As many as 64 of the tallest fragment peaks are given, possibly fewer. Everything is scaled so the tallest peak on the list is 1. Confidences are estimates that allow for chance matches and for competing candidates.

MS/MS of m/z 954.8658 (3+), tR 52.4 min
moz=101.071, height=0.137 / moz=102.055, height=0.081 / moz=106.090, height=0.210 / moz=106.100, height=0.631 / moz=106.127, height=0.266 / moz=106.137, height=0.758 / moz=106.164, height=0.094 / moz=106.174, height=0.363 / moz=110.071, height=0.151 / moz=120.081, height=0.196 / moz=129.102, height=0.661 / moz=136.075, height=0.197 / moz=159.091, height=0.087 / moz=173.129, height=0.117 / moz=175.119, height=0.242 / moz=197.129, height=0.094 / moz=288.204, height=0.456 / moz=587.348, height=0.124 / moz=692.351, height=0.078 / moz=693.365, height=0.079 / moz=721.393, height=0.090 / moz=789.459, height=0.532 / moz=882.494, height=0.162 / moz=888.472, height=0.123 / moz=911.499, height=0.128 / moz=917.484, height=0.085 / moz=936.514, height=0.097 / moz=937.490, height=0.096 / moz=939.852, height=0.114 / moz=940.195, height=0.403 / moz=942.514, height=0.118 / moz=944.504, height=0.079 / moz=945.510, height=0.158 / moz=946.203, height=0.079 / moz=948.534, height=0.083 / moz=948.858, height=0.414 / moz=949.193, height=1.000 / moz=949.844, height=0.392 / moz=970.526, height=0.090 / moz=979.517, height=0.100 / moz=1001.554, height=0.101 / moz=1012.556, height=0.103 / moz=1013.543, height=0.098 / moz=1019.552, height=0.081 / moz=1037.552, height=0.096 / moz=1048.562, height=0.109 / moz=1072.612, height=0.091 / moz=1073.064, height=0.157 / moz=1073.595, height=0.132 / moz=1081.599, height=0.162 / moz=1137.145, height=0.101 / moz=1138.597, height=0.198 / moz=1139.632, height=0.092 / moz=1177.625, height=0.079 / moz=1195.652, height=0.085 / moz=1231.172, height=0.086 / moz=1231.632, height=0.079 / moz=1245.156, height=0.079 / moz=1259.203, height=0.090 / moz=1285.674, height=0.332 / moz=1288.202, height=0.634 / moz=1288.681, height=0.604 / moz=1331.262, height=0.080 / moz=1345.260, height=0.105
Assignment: TVQSALTIREADRIVHALTAELGELR
Probability: 0.90
Mods: none; Explained intensity: 38%; Organism: Akkermansia muciniphila; Observed mass: 2861.576 Da
Peak annotations: 175.119 y1 +R; 288.204 y2 +L; 587.348 y5 +LGE; 888.472 y8 +TAE; 1001.554 y9 +L; 1072.612 y10 +A; 789.459 y14²⁺; 882.494 y16²⁺ +AD; 1081.599 y19²⁺ +IRE; 1285.674 b12; 721.393 b13²⁺ +R; 1288.202 b24²⁺; 1259.203 y23-NH3²⁺; 173.129 a2; 948.858 precursor-H2O³⁺; 949.193 precursor-NH3³⁺; 101.071 immonium Q; 102.055 immonium E; 110.071 immonium H

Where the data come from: The sample under study is from Akkermansia muciniphila ATCC BAA-835. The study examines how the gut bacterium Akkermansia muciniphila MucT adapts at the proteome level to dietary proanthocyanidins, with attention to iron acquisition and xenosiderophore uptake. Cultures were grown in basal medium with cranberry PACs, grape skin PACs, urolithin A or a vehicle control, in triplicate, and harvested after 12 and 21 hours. Experimental condition: strain: MucT (ATCC BAA-835); material: cells; medium: basal medium; treatment: vehicle control; time: 21 h. Proteins were cut into peptides with trypsin. Spectra from Orbitrap Exploris 480, fragmentation method HCD.